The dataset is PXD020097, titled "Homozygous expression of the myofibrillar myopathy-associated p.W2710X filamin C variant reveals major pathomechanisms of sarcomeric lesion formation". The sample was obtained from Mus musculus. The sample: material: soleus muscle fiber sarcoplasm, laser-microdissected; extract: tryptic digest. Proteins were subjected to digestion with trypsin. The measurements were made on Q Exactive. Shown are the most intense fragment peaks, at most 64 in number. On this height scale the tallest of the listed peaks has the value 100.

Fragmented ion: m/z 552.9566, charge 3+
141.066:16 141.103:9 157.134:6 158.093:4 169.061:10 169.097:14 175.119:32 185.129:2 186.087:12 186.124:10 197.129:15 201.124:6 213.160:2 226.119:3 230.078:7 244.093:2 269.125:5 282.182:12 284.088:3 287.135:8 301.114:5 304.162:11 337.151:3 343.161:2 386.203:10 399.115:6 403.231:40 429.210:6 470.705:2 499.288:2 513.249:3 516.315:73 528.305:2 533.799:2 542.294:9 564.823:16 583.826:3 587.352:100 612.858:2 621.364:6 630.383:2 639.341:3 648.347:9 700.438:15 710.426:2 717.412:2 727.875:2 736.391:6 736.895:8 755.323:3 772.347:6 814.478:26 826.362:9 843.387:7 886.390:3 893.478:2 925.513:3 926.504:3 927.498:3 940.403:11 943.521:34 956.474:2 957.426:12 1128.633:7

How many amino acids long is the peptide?
The peptide has 14 residues.

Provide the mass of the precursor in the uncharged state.
The expression (m/z − 1.00728) × 3 evaluates to 1655.848 Da.

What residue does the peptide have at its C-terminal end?
Residue: arginine (R).

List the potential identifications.
ANDDLK[+57.0215]ENIAIVER
Certainty: 90%

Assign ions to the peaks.
587.352 = y5 | 516.315 = y4 | 403.231 = y3 | 943.521 = y8 | 175.119 = y1 | 814.478 = y7 | 564.823 = y9++ | 700.438 = y6 | 186.087 = b2 | 957.426 = b8 | 940.403 = b8-NH3 | 304.162 = y2 | 386.203 = y3-NH3 | 169.061 = b2-NH3 | 826.362 = b7-NH3 | 542.294 = internal LK[+57.0215]EN | 287.135 = y2-NH3 | 736.895 = y12++ M+1 | 1128.633 = y9 | 230.078 = internal ND | 843.387 = b7 | 736.391 = y12++ | 157.134 = internal IA-CO | 621.364 = y10++ | 429.210 = internal K[+57.0215]EN | 399.115 = b4-NH3 | 301.114 = b3 | 158.093 = a2 | 925.513 = y8-H2O | 284.088 = b3-NH3 | 213.160 = internal IV | 185.129 = internal IA | 244.093 = internal EN | 470.705 = b8-NH3++ | 727.875 = y12-NH3++ | 499.288 = y4-NH3

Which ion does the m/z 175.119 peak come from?
The ion at m/z 175.119 is y1, corresponding to the last residue (R), charge 1+.

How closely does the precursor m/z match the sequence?
Computed m/z 552.9566, giving +0.1 ppm error.

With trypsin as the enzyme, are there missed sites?
No missed cleavages.

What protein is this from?
Myosin-6 (Myh6, Q02566), residues 1665 to 1678 (not unique: other genes encoding it, 2).